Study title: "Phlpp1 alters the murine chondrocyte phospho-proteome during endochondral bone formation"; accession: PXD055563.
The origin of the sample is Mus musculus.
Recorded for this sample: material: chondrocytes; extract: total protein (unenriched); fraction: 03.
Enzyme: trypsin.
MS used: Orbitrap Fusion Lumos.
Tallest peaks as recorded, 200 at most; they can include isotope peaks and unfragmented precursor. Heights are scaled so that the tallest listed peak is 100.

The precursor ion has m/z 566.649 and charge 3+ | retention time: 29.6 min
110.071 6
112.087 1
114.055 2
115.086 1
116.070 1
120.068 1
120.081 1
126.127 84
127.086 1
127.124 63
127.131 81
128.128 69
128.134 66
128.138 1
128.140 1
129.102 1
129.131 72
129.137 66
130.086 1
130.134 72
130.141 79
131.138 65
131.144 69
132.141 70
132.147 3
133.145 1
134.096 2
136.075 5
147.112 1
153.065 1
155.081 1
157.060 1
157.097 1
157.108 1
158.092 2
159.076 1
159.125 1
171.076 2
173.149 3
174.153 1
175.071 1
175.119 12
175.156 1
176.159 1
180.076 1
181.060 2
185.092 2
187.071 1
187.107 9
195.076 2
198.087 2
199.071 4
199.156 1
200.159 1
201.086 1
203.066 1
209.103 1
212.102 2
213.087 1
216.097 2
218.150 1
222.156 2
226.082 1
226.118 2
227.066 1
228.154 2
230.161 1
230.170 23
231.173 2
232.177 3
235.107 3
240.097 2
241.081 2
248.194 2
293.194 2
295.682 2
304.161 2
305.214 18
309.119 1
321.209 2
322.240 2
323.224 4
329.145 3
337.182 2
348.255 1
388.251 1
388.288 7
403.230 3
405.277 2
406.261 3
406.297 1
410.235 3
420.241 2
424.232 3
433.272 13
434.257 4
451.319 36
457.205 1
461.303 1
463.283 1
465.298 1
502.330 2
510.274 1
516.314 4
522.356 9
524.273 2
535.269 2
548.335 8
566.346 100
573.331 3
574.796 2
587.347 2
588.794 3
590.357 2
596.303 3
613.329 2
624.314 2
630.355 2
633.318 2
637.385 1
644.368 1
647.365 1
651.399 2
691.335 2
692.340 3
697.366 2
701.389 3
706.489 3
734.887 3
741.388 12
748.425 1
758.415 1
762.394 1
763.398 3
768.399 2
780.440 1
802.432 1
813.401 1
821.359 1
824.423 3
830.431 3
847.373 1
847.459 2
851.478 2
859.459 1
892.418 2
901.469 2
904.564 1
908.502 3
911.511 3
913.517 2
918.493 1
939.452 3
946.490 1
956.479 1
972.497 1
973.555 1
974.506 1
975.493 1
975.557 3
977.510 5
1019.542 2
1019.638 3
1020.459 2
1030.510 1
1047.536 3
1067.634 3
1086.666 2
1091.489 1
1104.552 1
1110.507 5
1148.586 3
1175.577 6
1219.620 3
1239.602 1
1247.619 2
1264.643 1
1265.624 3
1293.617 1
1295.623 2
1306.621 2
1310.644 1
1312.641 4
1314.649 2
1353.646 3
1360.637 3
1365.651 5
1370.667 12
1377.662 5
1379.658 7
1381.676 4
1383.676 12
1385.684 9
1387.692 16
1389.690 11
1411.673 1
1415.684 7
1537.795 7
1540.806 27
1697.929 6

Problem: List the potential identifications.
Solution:
#1 [+304.2071]-ERQEAEEAK[+304.2071]: firm

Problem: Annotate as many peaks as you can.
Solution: 451.319 y_1, 522.356 y_2, 651.399 y_3, 780.440 y_4, 851.478 y_5, 434.257 b_1, 590.357 b_2, 295.682 b_2++, 847.459 b_4, 424.232 b_4++, 918.493 b_5, 1047.536 b_6, 524.273 b_6++, 588.794 b_7++, 1247.619 b_8, 624.314 b_8++, 573.331 b_2-NH3, 701.389 b_3-NH3, 830.431 b_4-NH3, 901.469 b_5-NH3, 1030.510 b_6-NH3, 406.261 a_1, 1019.542 a_6, 1219.620 a_8, 1697.929 p, 112.087 imm(R-NH3), 305.214 intact tag, 126.127 reporter ion, 127.124 reporter ion, 127.131 reporter ion, 128.128 reporter ion, 128.134 reporter ion, 128.138 reporter ion, 128.140 reporter ion, 129.131 reporter ion, 129.137 reporter ion, 130.134 reporter ion, 130.141 reporter ion, 131.138 reporter ion, 131.144 reporter ion, 132.141 reporter ion, 132.147 reporter ion, 133.145 reporter ion